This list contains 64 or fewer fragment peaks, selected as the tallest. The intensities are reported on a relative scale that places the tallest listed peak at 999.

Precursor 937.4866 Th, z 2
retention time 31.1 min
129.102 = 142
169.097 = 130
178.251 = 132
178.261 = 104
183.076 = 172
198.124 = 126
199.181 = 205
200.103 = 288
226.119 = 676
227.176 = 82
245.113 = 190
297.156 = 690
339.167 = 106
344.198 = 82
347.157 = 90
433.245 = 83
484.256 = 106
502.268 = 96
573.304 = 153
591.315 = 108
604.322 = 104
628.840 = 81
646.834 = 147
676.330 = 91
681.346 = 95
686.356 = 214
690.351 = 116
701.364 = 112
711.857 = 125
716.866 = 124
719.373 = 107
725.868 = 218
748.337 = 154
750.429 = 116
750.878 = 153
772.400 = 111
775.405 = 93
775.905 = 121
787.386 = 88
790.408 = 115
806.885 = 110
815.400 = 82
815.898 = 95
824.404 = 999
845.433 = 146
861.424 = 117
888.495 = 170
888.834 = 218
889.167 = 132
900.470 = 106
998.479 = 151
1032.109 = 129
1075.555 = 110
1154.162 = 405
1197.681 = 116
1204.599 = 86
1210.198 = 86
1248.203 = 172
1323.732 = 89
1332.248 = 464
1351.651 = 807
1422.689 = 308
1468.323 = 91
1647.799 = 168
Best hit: ILPQAPANAHLKDLDEE
ID confidence: highly likely
Bond coverage: 6 of 16; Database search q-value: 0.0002; From protein: Protein AATF (AATF, Q9NY61); Residues: 440-456; Species: Homo sapiens; Neutral mass: 1872.959 Da; Order not fixed by the main ion series: P3-Q4, P6-A9, K12-E17
Peak identities:
824.404 y15^2
1351.651 y12
297.156 PQA internal
1422.689 y13
199.181 a2
1647.799 y15
748.337 y6
998.479 y8
861.424 y7
604.322 PANAHL internal
815.898 y15-17^2
676.330 y12^2
815.400 y15-18^2
227.176 b2

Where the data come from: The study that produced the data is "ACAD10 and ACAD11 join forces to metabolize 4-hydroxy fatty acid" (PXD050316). Sample species: Homo sapiens. The study examines how ACAD10 and ACAD11 metabolize 4-hydroxy fatty acids and how ACAD10 is internally cleaved during maturation. This dataset contains proteomic analysis of HA-tagged ACAD10 pulled down from HepG2 cells, used to map the internal cleavage site of ACAD10 by searching with trypsin or GluC (semi-specific) digestion settings. Conditions of this sample: material: cell lysate affinity pull-down; extract: anti-HA pull-down. For digestion, Glu-C was used. Instrument = Orbitrap Fusion Lumos; fragmentation = HCD.